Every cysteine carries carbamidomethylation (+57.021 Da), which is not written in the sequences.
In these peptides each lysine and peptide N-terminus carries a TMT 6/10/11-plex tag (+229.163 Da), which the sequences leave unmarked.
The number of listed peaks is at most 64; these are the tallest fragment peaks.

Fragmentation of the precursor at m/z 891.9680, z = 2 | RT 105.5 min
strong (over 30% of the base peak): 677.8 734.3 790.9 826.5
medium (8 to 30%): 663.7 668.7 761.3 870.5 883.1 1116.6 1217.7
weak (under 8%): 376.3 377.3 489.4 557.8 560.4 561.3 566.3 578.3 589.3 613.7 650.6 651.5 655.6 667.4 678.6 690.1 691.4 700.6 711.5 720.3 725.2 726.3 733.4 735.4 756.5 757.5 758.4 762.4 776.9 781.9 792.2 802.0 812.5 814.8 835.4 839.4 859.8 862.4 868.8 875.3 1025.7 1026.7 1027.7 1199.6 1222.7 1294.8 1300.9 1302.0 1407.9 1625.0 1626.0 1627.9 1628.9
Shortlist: {"AAGCTAEPETHLLAL": "99%"}
Calculated mass: 1781.9185 Da
Matched intensity: 67%
Bonds covered: 7 of 14
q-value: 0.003
Protein: Narbonolide/10-deoxymethynolide synthase PikA1 (PAPYR_8948, A0ABQ8U9J5)
Precursor neutral mass: 1781.921 Da
Termini: one end was not made by the enzyme
Order taken from the database: A1-C4, T5-A6, E7-E9, H11-L12
Peaks accounted for:
- 566.3: y5
- 589.3: b4
- 667.4: y6
- 668.7: y12-18^2 or b11-18^2
- 677.8: y12^2 or b11^2
- 733.4: a6
- 734.3: b12^2
- 761.3: b6
- 762.4: b6 M+1
- 790.9: b13^2
- 826.5: b14^2
- 883.1: parent-18^2
- 1116.6: b9
- 1199.6: b10-18
- 1217.7: b10

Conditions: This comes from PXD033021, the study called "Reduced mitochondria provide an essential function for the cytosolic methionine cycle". Derived from Paratrimastix pyriformis. Recorded for this sample: material: cells; tmt channels: differential centrifugation subcellular fractions (LOPIT). Proteolytic enzyme: trypsin. How were the spectra acquired? On Orbitrap Fusion, using CID. Fragments were measured at unit resolution, so match them within 0.5 m/z.